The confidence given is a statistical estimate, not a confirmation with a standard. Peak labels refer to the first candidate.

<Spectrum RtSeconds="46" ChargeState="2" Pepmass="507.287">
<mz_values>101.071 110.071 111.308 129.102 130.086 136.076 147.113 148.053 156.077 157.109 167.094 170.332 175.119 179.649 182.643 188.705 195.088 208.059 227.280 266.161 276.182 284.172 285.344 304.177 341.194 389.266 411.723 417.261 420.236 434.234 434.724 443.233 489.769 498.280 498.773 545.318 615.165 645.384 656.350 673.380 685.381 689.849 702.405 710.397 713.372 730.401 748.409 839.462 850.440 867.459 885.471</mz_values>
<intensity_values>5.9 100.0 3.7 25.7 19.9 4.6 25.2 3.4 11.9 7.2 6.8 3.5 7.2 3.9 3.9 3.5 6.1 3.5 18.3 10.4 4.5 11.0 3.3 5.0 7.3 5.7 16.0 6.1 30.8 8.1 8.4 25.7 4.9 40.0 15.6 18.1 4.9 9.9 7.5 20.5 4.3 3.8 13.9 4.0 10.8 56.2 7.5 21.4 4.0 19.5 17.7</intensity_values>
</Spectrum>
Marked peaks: 110.071 [Imm-H]; 730.401 [b6]; 498.280 [precursor-H2O++]; 129.102 [y1-H2O]; 147.113 [y1]; 839.462 [a7]; 673.380 [b5]; 130.086 [y1-NH3]; 867.459 [b7]; 545.318 [b4]; 498.773 [precursor-NH3++]; 702.405 [a6]; 284.172 [y2]; 713.372 [b6-NH3]; 266.161 [y2-H2O]; 645.384 [a5]; 434.234 [b7++]; 656.350 [b5-NH3]; 341.194 [y3]; 167.094 [int(GH-CO)]; 417.261 [b3]; 195.088 [int(GH)]; 101.071 [Imm-Q]; 389.266 [a3]; 304.177 [b2]; 276.182 [a2]; 850.440 [b7-NH3]; 710.397 [y6]
Leading candidate: RFIQQGHK
Estimated confidence: 99%
Next best: none found
Modified residues: none
Chemical formula: C45H72N16O11
Cleavages seen: 6 of 7
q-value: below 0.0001
Observed mass: 1012.559 Da
Order not fixed by the main ion series: R1-F2

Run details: Enzyme: trypsin. Frag. method: HCD.